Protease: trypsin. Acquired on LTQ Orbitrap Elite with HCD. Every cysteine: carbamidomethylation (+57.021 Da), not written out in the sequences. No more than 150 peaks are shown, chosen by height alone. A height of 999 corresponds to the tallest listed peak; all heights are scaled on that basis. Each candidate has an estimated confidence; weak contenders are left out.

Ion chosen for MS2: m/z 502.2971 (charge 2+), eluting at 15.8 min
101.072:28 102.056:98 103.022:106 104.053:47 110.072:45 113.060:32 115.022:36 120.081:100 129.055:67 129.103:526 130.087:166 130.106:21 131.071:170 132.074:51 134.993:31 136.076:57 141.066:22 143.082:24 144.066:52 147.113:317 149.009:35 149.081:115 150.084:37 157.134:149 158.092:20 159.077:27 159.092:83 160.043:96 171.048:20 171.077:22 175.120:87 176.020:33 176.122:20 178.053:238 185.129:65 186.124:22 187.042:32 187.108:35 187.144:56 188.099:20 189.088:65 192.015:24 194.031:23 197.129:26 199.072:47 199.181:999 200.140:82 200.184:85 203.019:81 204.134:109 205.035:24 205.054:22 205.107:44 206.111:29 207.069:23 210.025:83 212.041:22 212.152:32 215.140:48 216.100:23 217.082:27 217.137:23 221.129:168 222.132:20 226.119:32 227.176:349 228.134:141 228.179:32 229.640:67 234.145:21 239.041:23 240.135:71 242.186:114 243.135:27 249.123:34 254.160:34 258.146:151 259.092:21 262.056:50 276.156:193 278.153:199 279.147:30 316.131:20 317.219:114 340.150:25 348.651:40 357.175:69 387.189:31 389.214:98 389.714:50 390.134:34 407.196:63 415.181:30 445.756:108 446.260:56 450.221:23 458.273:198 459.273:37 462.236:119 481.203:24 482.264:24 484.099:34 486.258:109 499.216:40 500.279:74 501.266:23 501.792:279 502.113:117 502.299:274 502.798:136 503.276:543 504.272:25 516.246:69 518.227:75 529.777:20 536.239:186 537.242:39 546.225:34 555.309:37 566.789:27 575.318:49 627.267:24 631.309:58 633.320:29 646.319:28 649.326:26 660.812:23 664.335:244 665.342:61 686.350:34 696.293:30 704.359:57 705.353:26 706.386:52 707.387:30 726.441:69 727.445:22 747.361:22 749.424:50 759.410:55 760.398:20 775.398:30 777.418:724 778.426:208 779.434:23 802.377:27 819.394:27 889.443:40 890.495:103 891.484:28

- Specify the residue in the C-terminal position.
  Lysine, written K.

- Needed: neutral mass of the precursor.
  Evaluating 2 × (m/z − 1.00728) gives 1002.580 Da.

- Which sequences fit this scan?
  LILKEEMK
Conf.: 99%
Lower-ranked matches: -

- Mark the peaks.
  E immonium (102.056), M immonium (104.053), y1-H2O (129.103), y1-NH3 (130.087), y1-H2O M+1 (130.106), y1 (147.113), a2 (199.181), a2 M+1 (200.184), b2 (227.176), b2 M+1 (228.179), y2 (278.153), internal KEE (387.189), y6++ (389.214), y6++ M+1 (389.714), internal EEM (390.134), y3 (407.196), y7++ (445.756), y7++ M+1 (446.260), p++ (502.299), p++ M+1 (502.798), y4-H2O (518.227), y4 (536.239), y4 M+1 (537.242), y5-H2O (646.319), y5 (664.335), y5 M+1 (665.342), b6 (726.441), b6 M+1 (727.445), y6-H2O (759.410), y6-NH3 (760.398), y6 (777.418), y6 M+1 (778.426), y6 M+2 (779.434), y7 (890.495)

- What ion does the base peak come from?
  The peak at m/z 199.181 is a2: the first 2 residues (LI), charge 1+, minus CO.

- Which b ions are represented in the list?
  b2 and b6.

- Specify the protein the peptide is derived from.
  Actin-binding LIM protein 3 (ABLIM3, O94929), residues 525 to 532.

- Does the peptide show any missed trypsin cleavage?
  1, after K4.